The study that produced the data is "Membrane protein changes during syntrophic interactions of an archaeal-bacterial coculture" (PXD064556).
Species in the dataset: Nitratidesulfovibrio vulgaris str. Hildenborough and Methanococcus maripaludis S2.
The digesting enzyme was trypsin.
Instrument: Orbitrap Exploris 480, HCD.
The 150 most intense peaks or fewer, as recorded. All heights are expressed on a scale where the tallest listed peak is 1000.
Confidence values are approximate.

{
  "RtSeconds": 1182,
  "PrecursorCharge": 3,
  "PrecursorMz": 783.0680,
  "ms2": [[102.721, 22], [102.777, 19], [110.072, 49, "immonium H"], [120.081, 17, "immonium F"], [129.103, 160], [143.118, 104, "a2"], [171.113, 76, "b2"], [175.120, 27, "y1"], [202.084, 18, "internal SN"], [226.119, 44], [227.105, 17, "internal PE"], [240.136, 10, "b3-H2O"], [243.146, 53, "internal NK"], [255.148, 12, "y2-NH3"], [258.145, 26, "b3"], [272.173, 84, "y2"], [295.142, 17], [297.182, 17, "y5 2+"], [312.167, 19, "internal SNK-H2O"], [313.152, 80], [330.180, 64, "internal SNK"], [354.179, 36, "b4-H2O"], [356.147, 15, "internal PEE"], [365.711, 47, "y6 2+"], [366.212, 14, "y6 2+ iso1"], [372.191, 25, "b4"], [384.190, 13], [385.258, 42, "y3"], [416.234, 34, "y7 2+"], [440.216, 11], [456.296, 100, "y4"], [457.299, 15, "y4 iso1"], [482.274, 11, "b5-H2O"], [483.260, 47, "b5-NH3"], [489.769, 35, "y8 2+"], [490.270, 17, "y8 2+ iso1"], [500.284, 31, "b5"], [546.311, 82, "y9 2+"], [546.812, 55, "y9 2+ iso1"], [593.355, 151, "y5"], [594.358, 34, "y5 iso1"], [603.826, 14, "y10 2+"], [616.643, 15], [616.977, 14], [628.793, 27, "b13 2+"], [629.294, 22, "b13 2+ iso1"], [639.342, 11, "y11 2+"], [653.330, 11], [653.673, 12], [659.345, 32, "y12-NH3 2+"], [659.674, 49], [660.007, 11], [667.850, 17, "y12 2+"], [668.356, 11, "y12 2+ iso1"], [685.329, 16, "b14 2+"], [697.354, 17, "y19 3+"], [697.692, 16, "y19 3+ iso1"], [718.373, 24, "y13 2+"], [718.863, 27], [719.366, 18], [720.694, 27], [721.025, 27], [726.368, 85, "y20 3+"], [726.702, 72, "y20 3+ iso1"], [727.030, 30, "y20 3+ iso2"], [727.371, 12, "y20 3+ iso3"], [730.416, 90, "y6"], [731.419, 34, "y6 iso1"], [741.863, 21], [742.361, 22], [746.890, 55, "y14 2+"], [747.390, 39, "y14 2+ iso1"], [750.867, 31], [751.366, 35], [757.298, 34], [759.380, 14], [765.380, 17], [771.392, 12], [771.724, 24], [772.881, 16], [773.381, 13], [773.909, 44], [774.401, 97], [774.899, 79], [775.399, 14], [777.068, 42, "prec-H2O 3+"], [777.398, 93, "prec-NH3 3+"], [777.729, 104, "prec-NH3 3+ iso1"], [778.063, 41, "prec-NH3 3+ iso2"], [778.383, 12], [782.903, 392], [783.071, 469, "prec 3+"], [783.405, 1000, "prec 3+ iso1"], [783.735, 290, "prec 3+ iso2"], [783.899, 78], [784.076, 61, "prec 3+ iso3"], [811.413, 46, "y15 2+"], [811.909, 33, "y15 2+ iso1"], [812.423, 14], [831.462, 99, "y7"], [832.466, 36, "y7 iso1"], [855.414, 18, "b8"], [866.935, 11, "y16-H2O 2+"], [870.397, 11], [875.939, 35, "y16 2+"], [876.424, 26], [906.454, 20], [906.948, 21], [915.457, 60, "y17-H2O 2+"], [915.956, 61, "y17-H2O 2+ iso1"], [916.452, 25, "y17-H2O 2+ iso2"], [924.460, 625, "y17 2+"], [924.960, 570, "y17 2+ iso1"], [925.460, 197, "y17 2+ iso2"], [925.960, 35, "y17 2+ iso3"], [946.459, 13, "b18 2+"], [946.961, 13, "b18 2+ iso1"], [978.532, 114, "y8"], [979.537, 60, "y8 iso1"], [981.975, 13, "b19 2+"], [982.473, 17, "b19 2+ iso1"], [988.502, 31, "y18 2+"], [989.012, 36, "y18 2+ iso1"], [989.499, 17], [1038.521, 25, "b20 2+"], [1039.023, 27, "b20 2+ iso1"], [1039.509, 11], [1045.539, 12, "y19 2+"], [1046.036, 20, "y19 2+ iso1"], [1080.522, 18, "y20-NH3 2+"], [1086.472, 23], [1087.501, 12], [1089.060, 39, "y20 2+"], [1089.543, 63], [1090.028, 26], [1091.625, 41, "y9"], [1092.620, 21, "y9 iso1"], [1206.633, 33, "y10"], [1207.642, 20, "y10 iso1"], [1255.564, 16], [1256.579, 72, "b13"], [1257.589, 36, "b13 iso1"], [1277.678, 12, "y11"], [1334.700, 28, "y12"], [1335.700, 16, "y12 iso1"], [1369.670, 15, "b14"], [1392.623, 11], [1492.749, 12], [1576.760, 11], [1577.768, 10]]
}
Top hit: AVSNKPEEGTGADIFTHHALPR 99%
PTMs: none; Formula: C102H159N31O33; Theoretical neutral mass: 2346.1717 Da; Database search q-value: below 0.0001; Species: Nitratidesulfovibrio vulgaris; Precursor neutral mass: 2346.182 Da; Order not fixed by the main ion series: A1-V2